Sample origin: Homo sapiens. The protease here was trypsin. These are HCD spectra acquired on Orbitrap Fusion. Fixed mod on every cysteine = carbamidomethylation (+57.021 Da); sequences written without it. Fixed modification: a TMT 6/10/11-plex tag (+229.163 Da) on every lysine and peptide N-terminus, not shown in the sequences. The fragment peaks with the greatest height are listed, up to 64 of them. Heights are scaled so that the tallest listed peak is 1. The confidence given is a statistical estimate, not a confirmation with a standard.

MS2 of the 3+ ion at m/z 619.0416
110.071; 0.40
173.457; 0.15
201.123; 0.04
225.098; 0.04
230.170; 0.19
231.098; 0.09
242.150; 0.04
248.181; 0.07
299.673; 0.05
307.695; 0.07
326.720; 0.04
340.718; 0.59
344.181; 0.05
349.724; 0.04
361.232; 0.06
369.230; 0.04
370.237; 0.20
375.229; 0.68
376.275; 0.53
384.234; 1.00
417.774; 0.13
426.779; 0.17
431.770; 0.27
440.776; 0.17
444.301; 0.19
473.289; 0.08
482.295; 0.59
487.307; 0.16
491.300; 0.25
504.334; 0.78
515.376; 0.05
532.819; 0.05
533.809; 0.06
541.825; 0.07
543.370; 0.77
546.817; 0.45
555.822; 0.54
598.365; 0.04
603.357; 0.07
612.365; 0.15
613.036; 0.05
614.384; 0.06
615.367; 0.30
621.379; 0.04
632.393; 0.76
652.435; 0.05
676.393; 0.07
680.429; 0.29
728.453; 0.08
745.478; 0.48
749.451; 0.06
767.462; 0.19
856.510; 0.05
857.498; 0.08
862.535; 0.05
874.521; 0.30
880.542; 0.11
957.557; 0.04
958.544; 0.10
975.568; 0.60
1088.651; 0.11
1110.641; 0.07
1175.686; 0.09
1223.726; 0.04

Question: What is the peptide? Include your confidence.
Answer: {"TLVHSITELQQK": 0.99}

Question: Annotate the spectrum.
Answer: imm H (110.071) | int SI (201.123) | int HS (225.098) | tag ion (230.170) | int TE (231.098) | int LQ (242.150) | b4++ (340.718) | int ITE (344.181) | b5-H2O++ (375.229) | y1 (376.275) | b5++ (384.234) | b6-H2O++ (431.770) | b6++ (440.776) | b2 (444.301) | b7-H2O++ (482.295) | y2-NH3 (487.307) | b7++ (491.300) | y2 (504.334) | a3 (515.376) | b3 (543.370) | b8-H2O++ (546.817) | b8++ (555.822) | b9-H2O++ (603.357) | b9++ (612.365) | parent-H2O+++ (613.036) | y3-H2O (614.384) | y3-NH3 (615.367) | y3 (632.393) | a4 (652.435) | b10++ (676.393) | b4 (680.429) | y4-NH3 (728.453) | y4 (745.478) | b5-H2O (749.451) | b5 (767.462) | y5-H2O (856.510) | y5-NH3 (857.498) | b6-H2O (862.535) | y5 (874.521) | b6 (880.542) | y6-H2O (957.557) | y6-NH3 (958.544) | y6 (975.568) | y7 (1088.651) | b8 (1110.641) | y8 (1175.686) | b9 (1223.726)

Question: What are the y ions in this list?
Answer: y1, y2, y3, y4, y5, y6, y7 and y8.